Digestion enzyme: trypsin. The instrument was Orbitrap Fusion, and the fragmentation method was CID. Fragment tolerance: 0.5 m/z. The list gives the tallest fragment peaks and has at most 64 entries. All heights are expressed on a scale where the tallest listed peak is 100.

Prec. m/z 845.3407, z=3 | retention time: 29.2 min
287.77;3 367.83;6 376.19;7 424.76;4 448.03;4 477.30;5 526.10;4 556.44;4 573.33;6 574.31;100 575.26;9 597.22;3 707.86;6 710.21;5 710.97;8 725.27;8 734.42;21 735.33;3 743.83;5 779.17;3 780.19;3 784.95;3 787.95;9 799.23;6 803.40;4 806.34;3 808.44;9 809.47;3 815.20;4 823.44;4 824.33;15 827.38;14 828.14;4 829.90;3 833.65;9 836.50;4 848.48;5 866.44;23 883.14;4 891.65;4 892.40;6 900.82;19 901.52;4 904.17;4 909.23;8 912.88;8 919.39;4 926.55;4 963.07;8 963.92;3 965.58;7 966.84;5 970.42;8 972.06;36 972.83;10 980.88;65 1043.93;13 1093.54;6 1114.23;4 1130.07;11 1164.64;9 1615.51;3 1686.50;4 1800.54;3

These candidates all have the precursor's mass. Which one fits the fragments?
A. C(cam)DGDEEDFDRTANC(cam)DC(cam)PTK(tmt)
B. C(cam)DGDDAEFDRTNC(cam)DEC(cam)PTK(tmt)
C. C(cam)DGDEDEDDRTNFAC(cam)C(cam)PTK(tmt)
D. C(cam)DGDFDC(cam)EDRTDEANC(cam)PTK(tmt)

Candidate D.

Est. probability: 99%
Fragment assignments:
- y3++, 287.77
- y4++, 367.83
- y1, 376.19
- y5++, 424.76
- b4, 448.03
- y2, 477.30
- y3-H2O, 556.44
- y3, 574.31
- y3 isotope, 575.26
- b6, 710.21
- y10++, 710.97
- y4, 734.42
- y4 isotope, 735.33
- b12++, 743.83
- b13-H2O++, 799.23
- b13++, 808.44
- y12-NH3++ or y12-H2O++, 824.33
- y5, 848.48
- b15++, 900.82
- y6-H2O, 901.52
- y13++, 912.88
- y6, 919.39
- y14++, 970.42
- b16-H2O++, 972.06
- b16++, 980.88
- y15++, 1043.93
- b9, 1114.23
- y17++, 1130.07
- b13, 1615.51
- b14, 1686.50
- b15, 1800.54